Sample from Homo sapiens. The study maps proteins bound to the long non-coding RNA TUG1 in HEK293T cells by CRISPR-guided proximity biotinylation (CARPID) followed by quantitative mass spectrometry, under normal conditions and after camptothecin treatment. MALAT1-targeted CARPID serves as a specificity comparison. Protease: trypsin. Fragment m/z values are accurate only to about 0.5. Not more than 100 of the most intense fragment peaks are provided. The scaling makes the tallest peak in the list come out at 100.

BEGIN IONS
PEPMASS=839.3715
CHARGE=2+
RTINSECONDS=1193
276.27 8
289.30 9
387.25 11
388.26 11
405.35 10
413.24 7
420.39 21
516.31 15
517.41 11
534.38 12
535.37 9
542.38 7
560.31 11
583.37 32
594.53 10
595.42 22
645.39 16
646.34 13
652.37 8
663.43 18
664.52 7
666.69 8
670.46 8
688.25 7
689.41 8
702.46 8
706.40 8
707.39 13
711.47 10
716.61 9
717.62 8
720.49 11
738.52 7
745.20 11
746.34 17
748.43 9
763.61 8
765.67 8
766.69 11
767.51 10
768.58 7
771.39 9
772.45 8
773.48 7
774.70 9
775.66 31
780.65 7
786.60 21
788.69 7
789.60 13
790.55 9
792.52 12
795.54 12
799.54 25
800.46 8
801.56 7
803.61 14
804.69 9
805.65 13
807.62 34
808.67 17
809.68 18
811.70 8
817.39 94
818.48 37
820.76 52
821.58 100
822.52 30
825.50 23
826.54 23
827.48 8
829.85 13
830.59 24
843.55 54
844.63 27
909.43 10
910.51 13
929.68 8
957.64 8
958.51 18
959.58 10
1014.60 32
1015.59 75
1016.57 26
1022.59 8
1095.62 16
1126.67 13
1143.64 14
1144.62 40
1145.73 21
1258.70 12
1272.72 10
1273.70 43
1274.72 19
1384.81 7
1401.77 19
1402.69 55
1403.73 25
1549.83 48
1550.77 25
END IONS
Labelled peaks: {"420.39": "y4", "583.37": "y5 +Y", "746.34": "y6 +Y", "843.55": "y7 +P", "958.51": "y8 +N(deam)", "1015.59": "y9 +G", "1144.62": "y10 +E", "1273.70": "y11 +E", "1402.69": "y12 +E", "1549.83": "y13 +F", "775.66": "y13^2+", "276.27": "b2 +KF", "405.35": "b3 +E", "534.38": "b4 +E", "663.43": "b5 +E", "720.49": "b6 +G", "1095.62": "b9 +N(deam)PY", "1258.70": "b10 +Y", "825.50": "y7-H2O", "826.54": "y7-NH3", "413.24": "y7-H2O^2+", "1384.81": "y12-H2O", "387.25": "b3-H2O", "516.31": "b4-H2O", "645.39": "b5-H2O", "702.46": "b6-H2O", "817.39": "b7-H2O", "830.59": "prec-H2O^2+", "664.52": "b5 isotope", "818.48": "b7-H2O isotope", "827.48": "y7-NH3 isotope", "844.63": "y7 isotope", "959.58": "y8 isotope", "1016.57": "y9 isotope", "1145.73": "y10 isotope", "1274.72": "y11 isotope", "1403.73": "y12 isotope", "1550.77": "y13 isotope"}
Proposed sequence: KFEEEGN(deam)PYYSSAR
P(correct): 0.98
Could also be: n/a
Mods: deamidation on N7
Molecular formula: C74H104N18O27
Error: -2.0 ppm
Backbone bonds with an ion: 10 of 13
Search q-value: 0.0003
Precursor neutral mass: 1676.728 Da
Order taken from the database: S11-R14